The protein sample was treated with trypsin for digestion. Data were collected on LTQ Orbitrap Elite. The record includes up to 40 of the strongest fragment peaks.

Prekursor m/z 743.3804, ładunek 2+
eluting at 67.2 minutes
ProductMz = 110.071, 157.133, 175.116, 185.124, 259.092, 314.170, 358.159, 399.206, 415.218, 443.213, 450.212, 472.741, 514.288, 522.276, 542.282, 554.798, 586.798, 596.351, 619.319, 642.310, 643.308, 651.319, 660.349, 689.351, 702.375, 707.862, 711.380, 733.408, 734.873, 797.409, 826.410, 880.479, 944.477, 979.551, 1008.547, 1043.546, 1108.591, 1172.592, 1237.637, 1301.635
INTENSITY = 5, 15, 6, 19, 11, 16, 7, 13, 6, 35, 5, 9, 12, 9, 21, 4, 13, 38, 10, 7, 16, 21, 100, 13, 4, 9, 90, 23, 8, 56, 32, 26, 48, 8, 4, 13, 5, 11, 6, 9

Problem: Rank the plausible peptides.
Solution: ALEEVFHPIM(+15.99)QR
Confidence in the match: very strong, 99%

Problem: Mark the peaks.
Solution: 110.071 = imm. H, 157.133 = a2, 175.116 = y1, 259.092 = EE internal, 314.170 = b3, 358.159 = EEV internal, 399.206 = y6^2, 415.218 = a4, 443.213 = b4, 450.212 = y3, 472.741 = y7^2, 514.288 = a5, 522.276 = y8^2, 542.282 = b5, 554.798 = y9-CH4SO^2, 586.798 = y9^2, 596.351 = y5-CH4SO, 619.319 = y10-CH4SO^2, 642.310 = y10-H2O^2, 651.319 = y10^2, 660.349 = y5, 689.351 = b6, 707.862 = y11^2, 711.380 = p-CH4SO^2, 733.408 = y6-CH4SO, 734.873 = p-NH3^2, 797.409 = y6, 826.410 = b7, 880.479 = y7-CH4SO, 944.477 = y7, 979.551 = y8-CH4SO, 1043.546 = y8, 1108.591 = y9-CH4SO, 1172.592 = y9, 1237.637 = y10-CH4SO, 1301.635 = y10

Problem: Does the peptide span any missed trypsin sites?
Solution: None present.

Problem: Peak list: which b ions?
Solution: b3, b4, b5, b6 and b7.